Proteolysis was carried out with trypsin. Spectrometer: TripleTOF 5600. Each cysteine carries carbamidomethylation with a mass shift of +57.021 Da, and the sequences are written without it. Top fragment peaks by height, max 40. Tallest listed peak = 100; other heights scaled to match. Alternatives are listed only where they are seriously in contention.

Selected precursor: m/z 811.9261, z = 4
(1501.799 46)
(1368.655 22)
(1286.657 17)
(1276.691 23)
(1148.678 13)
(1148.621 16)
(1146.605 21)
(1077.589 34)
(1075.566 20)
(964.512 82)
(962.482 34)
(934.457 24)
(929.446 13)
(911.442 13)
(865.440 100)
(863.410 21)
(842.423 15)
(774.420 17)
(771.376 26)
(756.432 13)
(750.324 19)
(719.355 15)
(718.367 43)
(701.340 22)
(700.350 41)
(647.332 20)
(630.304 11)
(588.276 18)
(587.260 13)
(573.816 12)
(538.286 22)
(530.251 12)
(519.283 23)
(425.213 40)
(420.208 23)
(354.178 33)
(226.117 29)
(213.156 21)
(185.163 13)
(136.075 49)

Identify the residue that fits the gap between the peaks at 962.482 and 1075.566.
Gap of 113.084 observed, consistent with residue mass 113.084 for leucine or isoleucine (L/I).

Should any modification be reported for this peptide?
Nope.

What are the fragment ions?
immonium Y (136.08), a2+ (185.16), b2+ (213.16), internal-PQ (226.12), internal-PQQ (354.18), y4+ (420.21), internal-PQQA (425.21), y5+ (519.28), internal-PPGFMG (587.26), y6-NH3+ (630.30), y6+ (647.33), y7-H2O+ (700.35), y7-NH3+ (701.34), y7+ (718.37), b7+ (774.42), y8+ (865.44), b9+ (962.48), y9+ (964.51), b10+ (1075.57), y10+ (1077.59), b11+ (1146.61), y11+ (1148.62), y12+ (1276.69), b13-H2O+ (1286.66), y14+ (1501.80)

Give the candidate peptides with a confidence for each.
LVYPPGFMGLAASLYYPQQAIVFAQVSGEK
P(correct): 99%